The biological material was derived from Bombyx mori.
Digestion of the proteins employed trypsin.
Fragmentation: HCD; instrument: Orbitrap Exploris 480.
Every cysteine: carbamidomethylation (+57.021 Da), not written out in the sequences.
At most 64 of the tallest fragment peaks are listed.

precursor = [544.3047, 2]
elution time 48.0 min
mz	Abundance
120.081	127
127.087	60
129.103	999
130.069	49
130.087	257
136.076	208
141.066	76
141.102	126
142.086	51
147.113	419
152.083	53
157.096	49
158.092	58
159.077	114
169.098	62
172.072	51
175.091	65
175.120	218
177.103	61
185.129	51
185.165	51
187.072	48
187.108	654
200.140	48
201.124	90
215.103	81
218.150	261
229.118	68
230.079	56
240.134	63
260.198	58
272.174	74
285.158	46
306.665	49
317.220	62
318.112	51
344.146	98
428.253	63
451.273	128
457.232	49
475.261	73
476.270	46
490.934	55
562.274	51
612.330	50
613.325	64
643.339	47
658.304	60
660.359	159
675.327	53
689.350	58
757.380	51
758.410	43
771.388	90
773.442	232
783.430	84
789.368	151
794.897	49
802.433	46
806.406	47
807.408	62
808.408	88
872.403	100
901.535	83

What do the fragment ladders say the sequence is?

Taking the precursor at m/z 544.3047 with its charge of 2+, we get a neutral mass of 1086.595 Da.

y series, reading in from the C-terminus, initial value water plus a proton (19.018):
y1 147.113: +128.095 = K
y2 218.150: +71.037 = A
y3 317.220: +99.070 = V
y? 660.359: +343.139 = a stretch that the mass alone does not identify
y? 773.442: +113.083 = L/I
y? 901.535: +128.093 = K
Gap from the last y ion to MH+: 186.07 = a mass that would fit W, or A + D, or E + G

Starting from a proton (1.007), the b series reads from the N-terminus:
b? 187.072: +186.065 = a mass that would fit W, or A + D, or E + G
b? 428.253: +241.181 = a mass that would fit K + L/I
b? 658.304: +230.051 = a gap consistent with D + D
b? 771.388: +113.084 = L/I
Taking water and the last b ion from MH+ leaves 298.20 = a stretch that the mass alone does not identify

Partial sequence: [186.065 Da]KL[230.051 Da]LVAK. Any L could be I.

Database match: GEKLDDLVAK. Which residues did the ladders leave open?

GE accounts for the 186.065 gap (calc. 186.064).
DD accounts for the 230.051 gap (calc. 230.054).
The whole peptide comes to 1086.592 Da, against 1086.595 measured.

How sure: 0.99
Marked peaks:
147.113  y1
218.150  y2
317.220  y3
660.359  y6
773.442  y7
901.535  y8
451.273  y8^2+
187.072  b2
428.253  b4
658.304  b6
771.388  b7
129.103  y1-H2O
130.087  y1-NH3
200.140  y2-H2O
201.124  y2-NH3
159.077  a2
344.146  int(LDD)
457.232  int(LDDL)